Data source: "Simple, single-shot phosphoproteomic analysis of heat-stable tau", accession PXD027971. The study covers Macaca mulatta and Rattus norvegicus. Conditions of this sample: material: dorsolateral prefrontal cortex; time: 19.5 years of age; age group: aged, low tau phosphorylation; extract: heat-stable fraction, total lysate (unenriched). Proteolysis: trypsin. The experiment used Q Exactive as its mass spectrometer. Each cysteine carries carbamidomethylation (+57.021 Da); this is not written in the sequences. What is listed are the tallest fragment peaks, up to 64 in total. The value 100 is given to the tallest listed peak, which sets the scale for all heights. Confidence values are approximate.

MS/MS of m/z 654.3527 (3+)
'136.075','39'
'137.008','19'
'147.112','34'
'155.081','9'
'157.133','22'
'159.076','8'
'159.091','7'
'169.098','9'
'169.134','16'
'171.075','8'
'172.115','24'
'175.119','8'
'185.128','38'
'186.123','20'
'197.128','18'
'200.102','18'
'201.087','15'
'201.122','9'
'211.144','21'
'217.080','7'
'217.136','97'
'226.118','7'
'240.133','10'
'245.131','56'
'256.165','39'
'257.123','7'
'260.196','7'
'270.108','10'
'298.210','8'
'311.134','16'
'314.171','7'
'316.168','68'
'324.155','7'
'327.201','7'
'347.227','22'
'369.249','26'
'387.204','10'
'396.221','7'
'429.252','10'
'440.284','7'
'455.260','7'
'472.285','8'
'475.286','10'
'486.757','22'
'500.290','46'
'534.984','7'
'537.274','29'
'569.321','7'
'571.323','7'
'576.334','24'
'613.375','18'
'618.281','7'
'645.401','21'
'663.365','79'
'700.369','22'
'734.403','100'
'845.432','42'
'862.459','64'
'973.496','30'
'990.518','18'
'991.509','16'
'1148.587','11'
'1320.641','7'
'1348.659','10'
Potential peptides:
* MLALALAESAQQASTQSLK - 0.99
PTMs: none
Mass error: +3.2 ppm
Observed mass: 1960.036 Da
Matched peaks: y1 at 147.112, y2 at 260.196, y3 at 347.227, y4 at 475.286, y5 at 576.334, y6 at 663.365, y7 at 734.403, y8 at 862.459, y9 at 990.518, y11 at 1148.587, y13 at 1348.659, b2 at 245.131, b3 at 316.168, b4 at 429.252, b5 at 500.290, b6 at 613.375, y8-NH3 at 845.432, y9-NH3 at 973.496, y9-H2O^2+ at 486.757, a2 at 217.136, internal-LA-CO at 157.133, internal-SA at 159.076, internal-LA at 185.128, internal-AQ at 200.102, internal-AE at 201.087, internal-SL at 201.122, internal-ES at 217.080, internal-ALA at 256.165, internal-QQ at 257.123, internal-LAL at 298.210, internal-LAE at 314.171, internal-LALA at 369.249